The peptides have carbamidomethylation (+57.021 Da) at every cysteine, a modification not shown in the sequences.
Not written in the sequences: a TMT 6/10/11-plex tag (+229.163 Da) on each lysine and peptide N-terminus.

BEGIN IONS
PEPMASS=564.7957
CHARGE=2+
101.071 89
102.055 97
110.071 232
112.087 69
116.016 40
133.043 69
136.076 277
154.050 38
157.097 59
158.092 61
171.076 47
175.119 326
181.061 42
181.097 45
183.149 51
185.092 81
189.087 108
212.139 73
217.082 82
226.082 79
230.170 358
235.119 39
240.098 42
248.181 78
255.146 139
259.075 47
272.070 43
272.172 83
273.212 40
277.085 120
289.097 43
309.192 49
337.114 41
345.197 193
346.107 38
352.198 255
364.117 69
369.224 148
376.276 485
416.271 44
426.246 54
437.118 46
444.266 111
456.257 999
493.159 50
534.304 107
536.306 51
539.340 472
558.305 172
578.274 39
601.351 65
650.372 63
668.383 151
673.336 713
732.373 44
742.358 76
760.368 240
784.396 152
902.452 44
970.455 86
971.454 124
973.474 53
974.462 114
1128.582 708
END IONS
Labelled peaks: 175.119 -> y1 +R; 272.172 -> y2 +P; 369.224 -> y3 +P; 456.257 -> y4 +S; 784.396 -> y7 +VND; 345.197 -> b1 +D; 444.266 -> b2 +V; 558.305 -> b3 +N; 673.336 -> b4 +D; 760.368 -> b5 +S; 158.092 -> y1-NH3; 255.146 -> y2-NH3; 352.198 -> y3-NH3; 742.358 -> b5-H2O; 416.271 -> a2; 732.373 -> a5; 1128.582 -> precursor; 157.097 -> int(SP-CO); 185.092 -> int(SP); 112.087 -> imm. R-NH3; 230.170 -> tag ion
Sequence: DVNDSPPR, probability 99%
Calculated mass: 1127.5774 Da
Backbone bonds with an ion: 7 of 7
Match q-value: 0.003
Stretches of unproven order: none

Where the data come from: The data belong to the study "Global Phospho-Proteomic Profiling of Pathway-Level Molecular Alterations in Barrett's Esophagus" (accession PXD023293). The sample was obtained from Homo sapiens. Conditions of this sample: material: esophageal biopsy; multiplexed: Barrett's esophagus, paired adjacent normal and non-Barrett's control biopsies. Proteolytic enzyme: trypsin. Analysis was carried out on Q Exactive HF-X. Fragment peaks have been charge-reduced to 1+ wherever their charge could be determined.